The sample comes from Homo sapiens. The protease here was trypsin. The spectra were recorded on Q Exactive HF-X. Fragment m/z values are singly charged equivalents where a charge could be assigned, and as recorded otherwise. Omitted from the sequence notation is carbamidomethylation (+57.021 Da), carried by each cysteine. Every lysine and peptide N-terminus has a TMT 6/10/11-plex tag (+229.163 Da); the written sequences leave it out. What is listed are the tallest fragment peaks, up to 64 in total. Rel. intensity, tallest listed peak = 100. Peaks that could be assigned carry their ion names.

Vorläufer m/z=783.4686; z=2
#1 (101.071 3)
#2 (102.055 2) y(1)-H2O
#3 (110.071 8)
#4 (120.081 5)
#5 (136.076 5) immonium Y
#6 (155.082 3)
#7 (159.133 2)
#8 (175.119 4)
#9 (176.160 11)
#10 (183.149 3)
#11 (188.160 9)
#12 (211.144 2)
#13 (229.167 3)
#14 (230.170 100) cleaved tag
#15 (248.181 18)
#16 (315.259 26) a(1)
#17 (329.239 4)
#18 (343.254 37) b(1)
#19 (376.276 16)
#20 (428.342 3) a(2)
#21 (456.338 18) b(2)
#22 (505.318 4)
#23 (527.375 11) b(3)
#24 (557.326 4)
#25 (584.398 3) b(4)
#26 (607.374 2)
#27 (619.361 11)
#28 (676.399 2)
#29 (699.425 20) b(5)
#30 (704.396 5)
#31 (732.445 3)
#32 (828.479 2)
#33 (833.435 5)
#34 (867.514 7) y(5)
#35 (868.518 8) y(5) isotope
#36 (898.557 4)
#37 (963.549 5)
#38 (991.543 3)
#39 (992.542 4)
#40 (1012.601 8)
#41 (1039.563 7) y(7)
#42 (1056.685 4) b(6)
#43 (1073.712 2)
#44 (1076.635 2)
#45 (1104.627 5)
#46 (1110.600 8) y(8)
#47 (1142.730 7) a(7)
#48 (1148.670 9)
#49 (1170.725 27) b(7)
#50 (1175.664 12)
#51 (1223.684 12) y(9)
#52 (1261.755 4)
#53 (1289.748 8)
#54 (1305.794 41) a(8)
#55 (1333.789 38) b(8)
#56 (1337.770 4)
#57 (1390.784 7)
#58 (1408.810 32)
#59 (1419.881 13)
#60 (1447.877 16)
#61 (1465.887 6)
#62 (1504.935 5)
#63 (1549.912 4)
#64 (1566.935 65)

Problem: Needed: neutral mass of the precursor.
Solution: (m/z − 1.00728) × 2 = 1564.923 Da.

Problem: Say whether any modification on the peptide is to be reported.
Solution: Modifications to report: none.

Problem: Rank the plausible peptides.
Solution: ILAGDKNYIT (confidence 0.99)

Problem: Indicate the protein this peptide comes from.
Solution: Alpha-actinin-1 (ACTN1, P12814), residues 835 to 844; number of other genes with the same peptide: 1.

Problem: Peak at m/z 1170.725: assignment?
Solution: The peak at m/z 1170.725 comes from b(7), that is, the first 7 residues (ILAGDKN), charge 1+.

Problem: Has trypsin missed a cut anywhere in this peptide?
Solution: Number missed: 1, directly after K6.